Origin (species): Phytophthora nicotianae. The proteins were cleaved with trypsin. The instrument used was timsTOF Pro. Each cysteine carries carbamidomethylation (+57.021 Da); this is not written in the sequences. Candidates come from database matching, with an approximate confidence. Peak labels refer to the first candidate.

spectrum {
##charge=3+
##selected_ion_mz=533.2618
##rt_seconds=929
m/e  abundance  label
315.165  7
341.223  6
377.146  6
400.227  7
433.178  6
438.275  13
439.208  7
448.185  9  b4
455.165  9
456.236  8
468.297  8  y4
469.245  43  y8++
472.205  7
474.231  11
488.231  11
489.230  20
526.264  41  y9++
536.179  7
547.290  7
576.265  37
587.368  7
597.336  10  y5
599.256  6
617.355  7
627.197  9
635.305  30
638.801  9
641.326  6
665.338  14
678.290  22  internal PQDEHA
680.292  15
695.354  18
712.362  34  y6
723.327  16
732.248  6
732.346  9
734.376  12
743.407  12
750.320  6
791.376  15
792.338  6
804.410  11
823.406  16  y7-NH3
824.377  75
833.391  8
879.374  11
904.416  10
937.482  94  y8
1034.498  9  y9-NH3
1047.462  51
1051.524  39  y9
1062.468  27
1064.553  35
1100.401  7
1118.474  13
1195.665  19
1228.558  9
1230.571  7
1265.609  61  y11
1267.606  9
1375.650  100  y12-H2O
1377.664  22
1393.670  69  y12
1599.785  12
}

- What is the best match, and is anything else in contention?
  GFQDVNPQDEHALK (very high)

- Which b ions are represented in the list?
  b4.